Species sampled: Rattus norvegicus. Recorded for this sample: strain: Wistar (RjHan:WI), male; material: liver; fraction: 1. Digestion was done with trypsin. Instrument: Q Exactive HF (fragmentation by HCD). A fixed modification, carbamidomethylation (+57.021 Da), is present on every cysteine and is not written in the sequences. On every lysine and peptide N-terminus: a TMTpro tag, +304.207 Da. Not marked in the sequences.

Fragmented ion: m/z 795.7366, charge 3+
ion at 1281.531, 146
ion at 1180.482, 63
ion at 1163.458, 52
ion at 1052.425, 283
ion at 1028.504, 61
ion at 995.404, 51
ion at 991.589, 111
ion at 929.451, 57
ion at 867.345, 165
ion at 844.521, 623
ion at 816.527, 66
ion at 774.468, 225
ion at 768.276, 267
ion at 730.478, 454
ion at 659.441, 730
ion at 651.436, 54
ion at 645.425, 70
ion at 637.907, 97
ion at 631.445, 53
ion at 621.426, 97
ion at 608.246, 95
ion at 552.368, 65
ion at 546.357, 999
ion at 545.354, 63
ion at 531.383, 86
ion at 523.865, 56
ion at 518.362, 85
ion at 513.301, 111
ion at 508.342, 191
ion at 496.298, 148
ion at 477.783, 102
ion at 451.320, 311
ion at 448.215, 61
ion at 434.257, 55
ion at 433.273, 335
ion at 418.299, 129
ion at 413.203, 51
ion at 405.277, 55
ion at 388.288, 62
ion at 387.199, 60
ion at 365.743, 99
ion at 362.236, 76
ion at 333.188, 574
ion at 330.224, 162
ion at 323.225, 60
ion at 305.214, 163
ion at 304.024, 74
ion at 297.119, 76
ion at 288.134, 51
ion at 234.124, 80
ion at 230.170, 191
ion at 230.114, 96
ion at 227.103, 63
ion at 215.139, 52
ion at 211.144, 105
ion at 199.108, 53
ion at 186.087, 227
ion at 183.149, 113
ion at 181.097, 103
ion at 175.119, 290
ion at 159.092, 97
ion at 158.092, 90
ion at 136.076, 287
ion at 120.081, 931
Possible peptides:
  GALLANFLTQGQVCCN(deam)GTR (99%)
PTMs: deamidation on N16; Elemental formula: C94[13C]7H166N28[15N]2O32S2; Explained intensity: 66%; Backbone bonds with an ion: 17 of 18; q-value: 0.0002; Protein: 4-trimethylaminobutyraldehyde dehydrogenase (Aldh9a1, Q9JLJ3); Residues: 275-293; Species: Rattus norvegicus; Observed mass: 2384.188 Da; Order not shown by the fragments: G17-T18
Fragment assignments:
ion at 1281.531, 146 [y11]
ion at 1180.482, 63 [y10]
ion at 1163.458, 52 [y10-NH3]
ion at 1052.425, 283 [y9]
ion at 1028.504, 61 [?]
ion at 995.404, 51 [y8]
ion at 991.589, 111 [b7]
ion at 929.451, 57 [?]
ion at 867.345, 165 [y7]
ion at 844.521, 623 [b6]
ion at 816.527, 66 [a6]
ion at 774.468, 225 [?]
ion at 768.276, 267 [y6]
ion at 730.478, 454 [b5]
ion at 659.441, 730 [b4]
ion at 651.436, 54 [?]
ion at 645.425, 70 [?]
ion at 637.907, 97 [?]
ion at 631.445, 53 [a4]
ion at 621.426, 97 [?]
ion at 608.246, 95 [y5]
ion at 552.368, 65 [?]
ion at 546.357, 999 [b3]
ion at 545.354, 63 [?]
ion at 531.383, 86 [?]
ion at 523.865, 56 [?]
ion at 518.362, 85 [a3]
ion at 513.301, 111 [?]
ion at 508.342, 191 [?]
ion at 496.298, 148 [?]
ion at 477.783, 102 [?]
ion at 451.320, 311 [?]
ion at 448.215, 61 [y4]
ion at 434.257, 55 [?]
ion at 433.273, 335 [b2]
ion at 418.299, 129 [?]
ion at 413.203, 51 [?]
ion at 405.277, 55 [a2]
ion at 388.288, 62 [?]
ion at 387.199, 60 [?]
ion at 365.743, 99 [?]
ion at 362.236, 76 [b1]
ion at 333.188, 574 [y3]
ion at 330.224, 162 [?]
ion at 323.225, 60 [?]
ion at 305.214, 163 [intact tag]
ion at 304.024, 74 [?]
ion at 297.119, 76 [?]
ion at 288.134, 51 [?]
ion at 234.124, 80 [?]
ion at 230.170, 191 [?]
ion at 230.114, 96 [internal-TQ]
ion at 227.103, 63 [?]
ion at 215.139, 52 [internal-LT]
ion at 211.144, 105 [?]
ion at 199.108, 53 [?]
ion at 186.087, 227 [internal-AN]
ion at 183.149, 113 [?]
ion at 181.097, 103 [?]
ion at 175.119, 290 [y1]
ion at 159.092, 97 [?]
ion at 158.092, 90 [y1-NH3]
ion at 136.076, 287 [?]
ion at 120.081, 931 [immonium F]